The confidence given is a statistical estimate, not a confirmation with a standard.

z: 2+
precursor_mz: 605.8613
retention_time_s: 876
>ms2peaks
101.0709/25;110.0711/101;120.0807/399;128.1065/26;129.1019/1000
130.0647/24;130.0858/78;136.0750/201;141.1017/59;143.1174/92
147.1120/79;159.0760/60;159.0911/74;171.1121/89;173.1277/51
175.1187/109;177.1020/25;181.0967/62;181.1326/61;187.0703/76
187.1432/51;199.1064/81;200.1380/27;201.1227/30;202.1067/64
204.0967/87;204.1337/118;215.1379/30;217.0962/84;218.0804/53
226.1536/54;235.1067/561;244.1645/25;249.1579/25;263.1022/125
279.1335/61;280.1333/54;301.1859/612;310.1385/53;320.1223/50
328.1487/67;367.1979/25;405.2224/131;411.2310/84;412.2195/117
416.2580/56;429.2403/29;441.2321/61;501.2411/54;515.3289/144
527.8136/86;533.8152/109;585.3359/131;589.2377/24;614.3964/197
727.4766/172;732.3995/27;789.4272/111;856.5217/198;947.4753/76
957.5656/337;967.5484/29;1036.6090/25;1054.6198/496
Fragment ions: y1 (175.1187), y3 (416.2580), y4 (515.3289), y5 (614.3964), y6 (727.4766), y7 (856.5217), y8 (957.5656), y9 (1054.6198), y9++ (527.8136), b9 (1036.6090), a1 (129.1019), a2 (226.1536), internal PTE-H2O (310.1385), internal PTE (328.1487), internal PTEL (441.2321), Q immonium (101.0709)
Call: (cam)-VPTELVVQLR
Certainty: 90%
Molecular formula: C54H95N15O16; Calculated monoisotopic mass: 1209.7081 Da; Mass error: -0.1 ppm; Explained intensity: 40%; Bond coverage: 8 of 9; From protein: Elongation factor Ts, mitochondrial (tsfm, Q54LV3); Protein positions: 46-55; Residues whose order the peaks leave open: Q8-L9

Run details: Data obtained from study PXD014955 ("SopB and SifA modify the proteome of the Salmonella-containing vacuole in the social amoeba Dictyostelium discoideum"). Organisms in this study: Dictyostelium discoideum and Salmonella enterica subsp. enterica serovar Typhimurium str. 14028S. Recorded for this sample: fraction: gel slice 7. Proteins were proteolysed with trypsin. Fragmentation was carried out by HCD, with Q Exactive as the instrument.